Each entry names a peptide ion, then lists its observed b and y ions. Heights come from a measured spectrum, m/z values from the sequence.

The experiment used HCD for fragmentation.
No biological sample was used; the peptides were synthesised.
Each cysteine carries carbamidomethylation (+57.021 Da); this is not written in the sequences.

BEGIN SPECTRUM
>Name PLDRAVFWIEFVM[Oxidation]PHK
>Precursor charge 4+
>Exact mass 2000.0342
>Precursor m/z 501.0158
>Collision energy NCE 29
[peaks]
493.266=100.0% (b8 2+)
799.446=61.7% (b7)
614.330=60.5% (b10 2+)
381.224=59.3% (y3)
774.397=54.3% (y6)
985.525=51.9% (b8)
627.328=40.7% (y5)
903.439=40.7% (y7)
528.260=35.8% (y4)
549.808=30.9% (b9 2+)
652.378=28.4% (b6)
387.702=23.5% (y6 2+)
284.172=21.0% (y2)
400.227=17.3% (b7 2+)
687.864=14.8% (b11 2+)
326.692=12.3% (b6 2+)
147.113=11.1% (y1)
1227.652=11.1% (b10)
635.334=9.9% (y15 3+)
314.168=8.6% (y5 2+)
508.765=8.6% (y8 2+)
1098.609=8.6% (b9)
452.223=7.4% (y7 2+)
597.640=7.4% (y14 3+)
211.144=6.2% (b2)
264.634=6.2% (y4 2+)
553.309=6.2% (b5)
601.805=6.2% (y9 2+)
191.116=3.7% (y3 2+)
277.158=3.7% (b5 2+)
482.272=3.7% (b4)
675.339=3.7% (y10 2+)
1016.523=3.7% (y8)
952.498=2.5% (y15 2+)
1374.720=1.2% (b11)
END SPECTRUM

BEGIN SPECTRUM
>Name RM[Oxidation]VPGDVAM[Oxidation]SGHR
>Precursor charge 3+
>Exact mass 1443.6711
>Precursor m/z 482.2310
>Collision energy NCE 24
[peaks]
672.313=100.0% (b6)
603.267=57.0% (y5)
674.304=56.0% (y6)
456.231=54.0% (y4)
337.656=46.0% (y6 2+)
771.382=43.0% (b7)
387.190=30.0% (y7 2+)
386.195=27.0% (b7 2+)
403.212=26.0% (b3)
336.660=25.0% (b6 2+)
842.419=25.0% (b8)
421.713=24.0% (b8 2+)
302.137=18.0% (y5 2+)
369.199=16.0% (y3)
495.231=9.0% (b9 2+)
175.119=8.0% (y1)
521.740=7.0% (y10 2+)
773.372=5.0% (y7)
228.619=4.0% (y4 2+)
312.178=4.0% (y2)
557.286=4.0% (b5)
635.787=3.0% (b12 2+)
644.792=3.0% (y12 2+)
250.636=2.0% (b4 2+)
444.703=2.0% (y8 2+)
945.421=2.0% (y9)
989.454=2.0% (b9)
538.747=1.0% (b10 2+)
END SPECTRUM

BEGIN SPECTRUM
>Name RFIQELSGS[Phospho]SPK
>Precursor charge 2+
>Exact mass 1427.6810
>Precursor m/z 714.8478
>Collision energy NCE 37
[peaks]
244.166=100.0% (y2)
147.113=31.0% (y1)
674.362=31.0% (b5)
331.198=24.0% (y3)
787.446=24.0% (b6)
874.478=19.0% (b7)
545.319=11.0% (b4)
931.500=9.0% (b8)
417.261=7.0% (b3)
304.177=2.0% (b2)
END SPECTRUM

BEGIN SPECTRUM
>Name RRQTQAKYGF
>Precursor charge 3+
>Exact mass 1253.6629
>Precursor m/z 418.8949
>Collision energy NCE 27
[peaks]
435.257=100.0% (b7 2+)
545.299=66.0% (b9 2+)
166.086=47.0% (y1)
516.789=38.0% (b8 2+)
223.108=31.0% (y2)
585.303=10.0% (y5)
371.209=7.0% (b6 2+)
386.171=7.0% (y3)
514.266=4.0% (y4)
335.691=3.0% (b5 2+)
157.108=2.0% (b2 2+)
221.138=2.0% (b3 2+)
313.210=2.0% (b2)
542.316=2.0% (b4)
713.362=2.0% (y6)
741.411=2.0% (b6)
814.409=2.0% (y7)
271.662=1.0% (b4 2+)
END SPECTRUM

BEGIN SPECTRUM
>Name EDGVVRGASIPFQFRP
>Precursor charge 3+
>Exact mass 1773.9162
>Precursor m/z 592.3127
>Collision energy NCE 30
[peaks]
791.420=100.0% (y6)
396.214=81.0% (y6 2+)
694.367=42.0% (y5)
547.299=32.0% (y4)
871.427=26.0% (b9)
984.511=25.0% (b10)
765.931=23.0% (y14 2+)
419.240=10.0% (y3)
687.886=9.0% (y12 2+)
347.687=5.0% (y5 2+)
823.444=5.0% (y15 2+)
116.071=3.0% (y1)
245.077=3.0% (b2)
436.217=3.0% (b9 2+)
272.172=2.0% (y2)
302.098=2.0% (b3)
638.352=2.0% (y11 2+)
737.420=2.0% (y13 2+)
830.434=2.0% (b15 2+)
784.395=1.0% (b8)
END SPECTRUM

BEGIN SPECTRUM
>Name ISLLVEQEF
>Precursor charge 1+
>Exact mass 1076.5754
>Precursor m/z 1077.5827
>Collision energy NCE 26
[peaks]
912.504=100.0% (b8)
427.292=68.0% (b4)
526.360=62.0% (b5)
783.461=57.0% (b7)
314.207=51.0% (b3)
655.403=46.0% (b6)
423.187=32.0% (y3)
552.230=30.0% (y4)
651.298=25.0% (y5)
764.383=19.0% (y6)
877.467=17.0% (y7)
166.086=13.0% (y1)
295.129=13.0% (y2)
201.123=4.0% (b2)
END SPECTRUM

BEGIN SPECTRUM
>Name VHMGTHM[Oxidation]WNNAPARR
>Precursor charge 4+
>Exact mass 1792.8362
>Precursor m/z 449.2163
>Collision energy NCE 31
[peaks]
492.760=100.0% (y8 2+)
237.135=87.5% (b2)
566.277=65.9% (y9 2+)
519.910=59.1% (y13 3+)
399.720=36.4% (y7 2+)
423.540=23.9% (y10 3+)
565.597=23.9% (y14 3+)
476.230=21.6% (y12 3+)
175.119=20.5% (y1)
713.841=19.3% (y12 2+)
332.155=17.0% (b6 2+)
499.310=17.0% (y4)
368.175=13.6% (b3)
425.197=13.6% (b4)
634.807=11.4% (y10 2+)
250.159=10.2% (y4 2+)
526.244=9.1% (b5)
779.362=9.1% (y13 2+)
285.677=6.8% (y5 2+)
342.699=6.8% (y6 2+)
457.223=5.7% (y11 3+)
555.734=5.7% (b9 2+)
663.303=3.4% (b6)
402.257=2.3% (y3)
405.673=2.3% (b7 2+)
685.331=2.3% (y11 2+)
END SPECTRUM

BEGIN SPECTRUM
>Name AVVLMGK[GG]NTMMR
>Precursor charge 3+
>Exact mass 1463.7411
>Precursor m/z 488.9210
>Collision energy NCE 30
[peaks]
951.450=100.0% (y7)
541.749=91.0% (y8 2+)
171.113=76.0% (b2)
1082.490=63.0% (y8)
652.291=53.0% (y5)
598.291=47.0% (y9 2+)
476.229=39.0% (y7 2+)
270.181=32.0% (b3)
647.825=28.0% (y10 2+)
175.119=25.0% (y1)
538.248=25.0% (y4)
306.159=17.0% (y2)
447.718=17.0% (y6 2+)
894.428=17.0% (y6)
437.200=16.0% (y3)
383.265=4.0% (b4)
END SPECTRUM

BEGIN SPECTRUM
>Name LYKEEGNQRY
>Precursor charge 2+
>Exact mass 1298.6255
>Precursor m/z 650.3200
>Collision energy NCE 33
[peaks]
895.390=100.0% (y7)
512.246=86.0% (y8 2+)
1023.485=54.0% (y8)
766.348=52.0% (y6)
637.305=33.0% (y5)
593.778=31.0% (y9 2+)
534.292=12.0% (b4)
277.155=7.0% (b2)
1186.549=6.0% (y9)
580.284=5.0% (y4)
466.241=4.0% (y3)
559.783=4.0% (b9 2+)
663.335=4.0% (b5)
338.182=3.0% (y2)
182.081=2.0% (y1)
405.250=2.0% (b3)
END SPECTRUM

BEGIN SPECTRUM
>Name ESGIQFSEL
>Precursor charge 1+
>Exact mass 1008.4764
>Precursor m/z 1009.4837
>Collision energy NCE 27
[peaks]
515.246=100.0% (b5)
662.314=86.1% (b6)
387.187=61.5% (b4)
623.304=55.4% (y5)
274.103=50.8% (b3)
217.082=30.8% (b2)
END SPECTRUM

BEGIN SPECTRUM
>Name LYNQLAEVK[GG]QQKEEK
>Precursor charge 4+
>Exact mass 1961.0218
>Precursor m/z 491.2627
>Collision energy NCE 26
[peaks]
665.852=100.0% (y10 2+)
630.333=62.0% (y9 2+)
519.256=37.0% (b4)
722.394=28.0% (y11 2+)
565.812=25.0% (y8 2+)
516.278=12.0% (y7 2+)
616.987=12.0% (y14 3+)
632.340=12.0% (b5)
786.423=11.0% (y12 2+)
562.632=8.0% (y13 3+)
562.965=8.0% (b13 3+)
277.155=7.0% (b2)
391.198=5.0% (b3)
843.944=5.0% (b13 2+)
147.113=4.0% (y1)
276.155=4.0% (y2)
444.237=4.0% (y10 3+)
703.377=3.0% (b6)
789.410=3.0% (y6)
843.444=3.0% (y13 2+)
377.544=2.0% (y8 3+)
481.932=2.0% (y11 3+)
END SPECTRUM

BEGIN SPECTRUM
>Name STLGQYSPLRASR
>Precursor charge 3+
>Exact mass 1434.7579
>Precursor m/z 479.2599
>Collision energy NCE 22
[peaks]
567.804=100.0% (y10 2+)
624.346=85.0% (y11 2+)
475.264=20.0% (y8 2+)
189.087=17.0% (b2)
539.294=14.0% (y9 2+)
393.733=6.0% (y7 2+)
359.193=3.0% (b4)
350.217=2.0% (y6 2+)
674.870=2.0% (y12 2+)
302.171=1.0% (b3)
487.251=1.0% (b5)
END SPECTRUM